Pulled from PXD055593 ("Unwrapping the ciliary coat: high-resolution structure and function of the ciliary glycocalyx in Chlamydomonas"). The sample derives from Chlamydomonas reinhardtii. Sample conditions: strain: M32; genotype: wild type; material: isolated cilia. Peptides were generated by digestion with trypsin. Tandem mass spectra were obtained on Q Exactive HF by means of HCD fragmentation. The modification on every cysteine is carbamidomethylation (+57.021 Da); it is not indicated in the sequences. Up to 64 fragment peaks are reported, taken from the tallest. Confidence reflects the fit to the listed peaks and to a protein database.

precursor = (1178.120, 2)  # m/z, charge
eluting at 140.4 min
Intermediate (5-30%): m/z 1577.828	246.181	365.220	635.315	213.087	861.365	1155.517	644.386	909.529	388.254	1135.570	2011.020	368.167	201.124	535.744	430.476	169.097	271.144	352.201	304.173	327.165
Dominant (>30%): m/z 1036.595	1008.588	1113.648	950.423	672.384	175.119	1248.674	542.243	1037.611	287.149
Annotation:
246.181  y2
287.149  b2-NH3
304.173  b2
365.220  int PPAV
388.254  y4
542.243  int PDLTD
644.386  a6
672.384  b6
1036.595  b10
1248.674  b12
1577.828  b15
First choice: FRPVTAPPAVPDLTDFDGAAAVK (prob. 90%)
Chemical formula: C108H167N27O32
Calculated mass: 2354.2270 Da
Bonds covered: 7 of 22
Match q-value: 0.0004
Protein match: Uncharacterized protein (CHLRE_09g415650v5, A0A2K3DFZ1)
Residues: 479-501
Precursor neutral mass: 2354.225 Da
Residues whose order the peaks leave open: F1-R2, P3-A6, P7-V10, P11-D12, L13-D15, F16-A19, V22-K23